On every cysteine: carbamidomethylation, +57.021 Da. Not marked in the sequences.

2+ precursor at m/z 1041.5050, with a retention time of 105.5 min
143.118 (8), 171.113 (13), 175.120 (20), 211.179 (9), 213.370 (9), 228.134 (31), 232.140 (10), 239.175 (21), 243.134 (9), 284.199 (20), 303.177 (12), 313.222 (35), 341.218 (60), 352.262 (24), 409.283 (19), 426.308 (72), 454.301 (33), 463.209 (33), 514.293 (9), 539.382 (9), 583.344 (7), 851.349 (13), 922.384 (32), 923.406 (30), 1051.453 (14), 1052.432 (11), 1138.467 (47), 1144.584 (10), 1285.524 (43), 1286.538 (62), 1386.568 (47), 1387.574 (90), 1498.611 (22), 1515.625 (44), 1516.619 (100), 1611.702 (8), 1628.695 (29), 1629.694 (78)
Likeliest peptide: LGLGLLETFSEACEVCAGR (confidence 99%)
Modifications: only the fixed ones; Molecular formula: C88H144N24O30S2; Calculated monoisotopic mass: 2080.9922 Da; Error: +1.6 ppm; Intensity explained: 62%; Observed mass: 2080.995 Da; Order not fixed by the main ion series: L1-G2, S10-E11, C13-V15
Interpreted peaks: y1 175.120, y2 232.140, y3 303.177, y4 463.209, y7 851.349, y8 922.384, y10 1138.467, y11 1285.524, y12 1386.568, y13 1515.625, y14 1628.695, b2 171.113, b3 284.199, b4 341.218, b5 454.301, y13-17 1498.611, y14-17 1611.702, a2 143.118, a4 313.222, a5 426.308, internal GLG 228.134, internal LE 243.134, y11 isotope 1286.538

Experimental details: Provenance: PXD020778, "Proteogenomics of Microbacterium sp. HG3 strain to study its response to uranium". The biological source of the sample is Microbacterium sp. Experimental condition: strain: HG3. Protease: trypsin. Data acquired on Q Exactive HF.